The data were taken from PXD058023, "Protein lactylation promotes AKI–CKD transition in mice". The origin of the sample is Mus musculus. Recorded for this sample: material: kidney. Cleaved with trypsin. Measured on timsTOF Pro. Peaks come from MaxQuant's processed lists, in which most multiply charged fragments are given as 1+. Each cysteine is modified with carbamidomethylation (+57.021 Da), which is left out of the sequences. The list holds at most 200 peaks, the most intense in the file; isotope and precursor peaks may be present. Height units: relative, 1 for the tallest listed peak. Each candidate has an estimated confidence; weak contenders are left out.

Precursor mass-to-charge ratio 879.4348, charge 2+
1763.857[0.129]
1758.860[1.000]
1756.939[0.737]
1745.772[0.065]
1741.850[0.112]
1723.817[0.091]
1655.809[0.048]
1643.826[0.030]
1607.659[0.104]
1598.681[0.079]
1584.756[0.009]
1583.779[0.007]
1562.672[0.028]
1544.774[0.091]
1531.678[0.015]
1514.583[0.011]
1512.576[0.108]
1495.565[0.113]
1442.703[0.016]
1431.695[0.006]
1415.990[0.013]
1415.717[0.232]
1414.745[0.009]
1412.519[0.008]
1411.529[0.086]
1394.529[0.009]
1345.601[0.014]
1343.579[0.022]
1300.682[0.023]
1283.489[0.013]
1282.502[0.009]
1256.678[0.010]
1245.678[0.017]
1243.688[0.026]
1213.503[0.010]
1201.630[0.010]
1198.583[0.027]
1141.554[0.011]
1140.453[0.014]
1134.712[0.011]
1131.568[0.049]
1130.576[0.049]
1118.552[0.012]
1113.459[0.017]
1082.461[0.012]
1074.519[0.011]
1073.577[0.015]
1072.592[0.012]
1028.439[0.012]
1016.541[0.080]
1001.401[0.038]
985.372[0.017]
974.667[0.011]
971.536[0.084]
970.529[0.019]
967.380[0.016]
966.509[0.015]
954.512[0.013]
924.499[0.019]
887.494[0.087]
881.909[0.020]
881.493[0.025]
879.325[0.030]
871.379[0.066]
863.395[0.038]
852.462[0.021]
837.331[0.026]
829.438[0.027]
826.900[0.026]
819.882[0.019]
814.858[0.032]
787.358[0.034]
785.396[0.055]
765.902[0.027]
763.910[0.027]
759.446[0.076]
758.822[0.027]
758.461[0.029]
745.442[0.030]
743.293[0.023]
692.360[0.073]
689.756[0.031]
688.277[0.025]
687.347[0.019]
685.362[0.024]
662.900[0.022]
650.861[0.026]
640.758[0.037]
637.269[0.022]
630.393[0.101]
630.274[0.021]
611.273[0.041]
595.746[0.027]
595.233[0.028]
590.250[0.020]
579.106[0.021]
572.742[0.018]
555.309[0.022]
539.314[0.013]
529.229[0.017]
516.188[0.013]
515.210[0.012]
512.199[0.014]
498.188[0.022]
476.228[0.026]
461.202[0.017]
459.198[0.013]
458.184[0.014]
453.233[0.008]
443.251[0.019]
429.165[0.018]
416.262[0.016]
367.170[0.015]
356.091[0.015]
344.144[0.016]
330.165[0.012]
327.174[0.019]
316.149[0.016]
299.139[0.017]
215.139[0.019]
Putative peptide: DDINGLNEEQK(hib)QLR, 0.40 / something unlisted, 0.60
Peaks accounted for: 316.149 = a3 | 344.144 = b3 | 416.262 = y3 | 458.184 = b4 | 498.188 = b5-NH3 | 515.210 = b5 | 611.273 = b6-NH3 | 630.393 = y4 | 758.461 = y5 | 871.379 = b8 | 887.494 = y6 | 1016.541 = y7 | 1130.576 = y8 | 1300.682 = y10 | 1414.745 = y11 | 1583.779 = b13